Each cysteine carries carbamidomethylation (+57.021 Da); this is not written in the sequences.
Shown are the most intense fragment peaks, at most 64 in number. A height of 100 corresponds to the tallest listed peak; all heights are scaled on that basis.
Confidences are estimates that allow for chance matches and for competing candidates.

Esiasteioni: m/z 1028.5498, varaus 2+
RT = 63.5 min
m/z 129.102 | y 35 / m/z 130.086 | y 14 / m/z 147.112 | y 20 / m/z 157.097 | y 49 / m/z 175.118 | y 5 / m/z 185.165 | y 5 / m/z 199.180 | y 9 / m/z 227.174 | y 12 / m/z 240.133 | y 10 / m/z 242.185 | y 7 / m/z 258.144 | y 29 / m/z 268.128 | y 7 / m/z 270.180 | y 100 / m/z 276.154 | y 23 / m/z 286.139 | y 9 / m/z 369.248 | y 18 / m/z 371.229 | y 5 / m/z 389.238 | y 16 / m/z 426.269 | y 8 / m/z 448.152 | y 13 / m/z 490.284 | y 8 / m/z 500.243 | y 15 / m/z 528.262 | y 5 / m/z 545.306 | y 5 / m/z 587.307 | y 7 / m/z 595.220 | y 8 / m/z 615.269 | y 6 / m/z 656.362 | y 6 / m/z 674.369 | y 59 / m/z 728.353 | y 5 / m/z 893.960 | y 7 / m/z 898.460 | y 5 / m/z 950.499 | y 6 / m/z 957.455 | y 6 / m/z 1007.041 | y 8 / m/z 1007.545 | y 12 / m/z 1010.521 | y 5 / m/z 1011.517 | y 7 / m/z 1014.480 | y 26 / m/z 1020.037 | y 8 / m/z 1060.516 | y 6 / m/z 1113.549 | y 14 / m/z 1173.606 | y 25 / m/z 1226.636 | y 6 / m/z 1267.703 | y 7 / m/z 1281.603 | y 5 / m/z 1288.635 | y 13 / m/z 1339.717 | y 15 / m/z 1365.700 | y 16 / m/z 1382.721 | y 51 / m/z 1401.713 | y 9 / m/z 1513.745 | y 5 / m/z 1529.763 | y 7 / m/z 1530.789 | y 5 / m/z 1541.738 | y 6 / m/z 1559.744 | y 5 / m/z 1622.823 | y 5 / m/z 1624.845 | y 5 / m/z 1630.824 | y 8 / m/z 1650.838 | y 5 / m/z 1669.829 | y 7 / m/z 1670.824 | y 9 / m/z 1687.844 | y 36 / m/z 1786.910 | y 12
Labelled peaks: y1 at 147.112; y2 at 276.154; y3 at 389.238; y4 at 490.284; y6 at 674.369; y9 at 1060.516; y10 at 1173.606; y10++ at 587.307; y11 at 1288.635; y12 at 1401.713; y13 at 1529.763; y14 at 1630.824; y15 at 1687.844; y16 at 1786.910; y16++ at 893.960; y17++ at 950.499; b1 at 157.097; b2 at 270.180; b3 at 369.248; b4 at 426.269; b11 at 1267.703; b12 at 1382.721; y1-NH3 at 130.086; y2-H2O at 258.144; y3-H2O at 371.229; y6-H2O at 656.362; y15-H2O at 1669.829; y15-NH3 at 1670.824; b12-NH3 at 1365.700; b15-NH3 at 1650.838; a1 at 129.102; a2 at 242.185; prec-NH3++ at 1020.037; int(PST-H2O) at 268.128; int(PST) at 286.139; int(DLRD) at 500.243; int(PSTIE) at 528.262
Best match: (carb)-LLVGTQIDLRDDPSTIEK, 99%
Mods: carbamylation on the N-terminus
Chemical formula: C88H150N24O32
Theoretical neutral mass: 2055.0848 Da
Intensity explained: 76%
Bond coverage: 15 of 17
Protein: Cell division control protein 42 homolog (CDC42, P60953)
Protein positions: 111-128
Precursor neutral mass: 2055.085 Da

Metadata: Derived from Homo sapiens. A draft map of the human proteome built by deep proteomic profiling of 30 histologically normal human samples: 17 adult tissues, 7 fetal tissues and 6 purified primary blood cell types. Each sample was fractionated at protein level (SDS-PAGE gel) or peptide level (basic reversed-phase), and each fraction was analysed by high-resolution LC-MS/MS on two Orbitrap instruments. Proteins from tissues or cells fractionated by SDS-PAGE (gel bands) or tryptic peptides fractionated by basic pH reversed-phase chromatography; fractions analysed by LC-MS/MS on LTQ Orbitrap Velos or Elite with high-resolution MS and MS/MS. Sample details: clinical group: histologically normal; time: adult; material: CD4+ T cells; extract: basic reversed-phase peptide fractionation; method: basic reversed-phase fractionation, LTQ Orbitrap Elite; fraction: 24. The method of fragmentation was HCD.